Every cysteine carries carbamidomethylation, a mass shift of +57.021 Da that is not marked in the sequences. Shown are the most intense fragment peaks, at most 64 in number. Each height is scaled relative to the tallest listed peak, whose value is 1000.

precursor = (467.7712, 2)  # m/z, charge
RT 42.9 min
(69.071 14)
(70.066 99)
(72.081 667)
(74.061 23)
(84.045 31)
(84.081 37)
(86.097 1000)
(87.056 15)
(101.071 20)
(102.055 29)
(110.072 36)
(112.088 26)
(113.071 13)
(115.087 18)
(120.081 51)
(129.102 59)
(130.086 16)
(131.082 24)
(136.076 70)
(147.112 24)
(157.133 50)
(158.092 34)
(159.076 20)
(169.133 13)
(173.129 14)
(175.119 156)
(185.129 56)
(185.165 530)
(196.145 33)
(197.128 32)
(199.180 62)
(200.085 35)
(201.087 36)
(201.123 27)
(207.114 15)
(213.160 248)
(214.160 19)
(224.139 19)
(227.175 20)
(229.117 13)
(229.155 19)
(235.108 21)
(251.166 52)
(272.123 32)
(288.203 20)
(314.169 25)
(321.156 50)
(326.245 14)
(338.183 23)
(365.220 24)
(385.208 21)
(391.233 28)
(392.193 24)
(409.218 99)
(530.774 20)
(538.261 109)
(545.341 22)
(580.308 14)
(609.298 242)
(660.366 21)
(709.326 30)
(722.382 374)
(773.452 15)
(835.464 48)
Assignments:
y1+	175.119
y2+	338.183
y3+	409.218
y4+	538.261
y5+	609.298
y6+	722.382
y7+	835.464
b2+	213.160
b3+	326.245
y1-NH3+	158.092
y2-NH3+	321.156
y3-NH3+	392.193
a2+	185.165
int LA-CO	157.133
int LA	185.129
int LL-CO	199.180
int AE	201.087
int AY-CO	207.114
int LL	227.175
int AY	235.108
int AEA	272.123
int LAE	314.169
int LAEA	385.208
imm(V)	72.081
imm(E-H2O)	84.045
imm(L/I)	86.097
imm(E)	102.055
imm(R-NH3)	112.088
imm(Y)	136.076
Candidate: VLLAEAYR
Estimated confidence: 99%
Close rivals: none
Formula: C43H71N11O12 | Intensity explained: 81% | Bonds covered: 7 of 7 | Neutral mass: 933.528 Da

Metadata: Proteins were subjected to digestion with trypsin. MS instrument: Q Exactive | fragmentation: HCD.